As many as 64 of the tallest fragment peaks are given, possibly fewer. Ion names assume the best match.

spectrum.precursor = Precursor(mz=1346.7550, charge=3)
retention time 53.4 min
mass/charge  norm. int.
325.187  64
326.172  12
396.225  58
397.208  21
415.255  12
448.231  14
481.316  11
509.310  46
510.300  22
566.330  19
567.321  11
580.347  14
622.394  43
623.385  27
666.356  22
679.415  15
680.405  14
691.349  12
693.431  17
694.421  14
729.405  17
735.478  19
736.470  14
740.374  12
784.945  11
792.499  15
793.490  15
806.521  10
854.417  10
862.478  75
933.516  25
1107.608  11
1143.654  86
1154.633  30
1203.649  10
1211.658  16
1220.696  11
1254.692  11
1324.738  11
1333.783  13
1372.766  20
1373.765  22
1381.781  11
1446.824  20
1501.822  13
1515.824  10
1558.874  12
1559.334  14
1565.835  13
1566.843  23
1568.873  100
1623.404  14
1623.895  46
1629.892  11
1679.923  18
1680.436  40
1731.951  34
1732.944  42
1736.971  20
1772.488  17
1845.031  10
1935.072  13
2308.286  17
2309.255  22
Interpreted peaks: 415.255 (y4) | 666.356 (y6) | 862.478 (y8) | 933.516 (y9) | 1143.654 (y11) | 1372.766 (y13) | 1568.873 (y15) | 784.945 (y15²⁺) | 1731.951 (y16) | 1845.031 (y17) | 1154.633 (y21²⁺) | 1211.658 (y22²⁺) | 1324.738 (y24²⁺) | 1623.895 (y29²⁺) | 1680.436 (y30²⁺) | 1736.971 (y31²⁺) | 1772.488 (y32²⁺) | 566.330 (b6) | 679.415 (b7) | 792.499 (b8) | 1254.692 (y12-NH3) | 1373.765 (b13-NH3) | 325.187 (internal-PVQ) | 396.225 (internal-PVQA) | 448.231 (internal-PVHN) | 509.310 (internal-PVQAL) | 622.394 (internal-PVQALL) | 740.374 (internal-PTHQIY) | 1732.944 (y16+i)
Candidates, best first:
1) AVPVQALLLN[+0.9840]QELLLNPTHQIYPVTQPLAPVHNPISV [low]
2) AVPVQALLLNQ[+0.9840]ELLLNPTHQIYPVTQPLAPVHNPISV [very low]
The fragments leave the site open.
Protein match: Beta-casein (CSN2, P05814)

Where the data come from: The origin of the sample is Homo sapiens. Sample conditions: material: breast milk. Fragmented using HCD.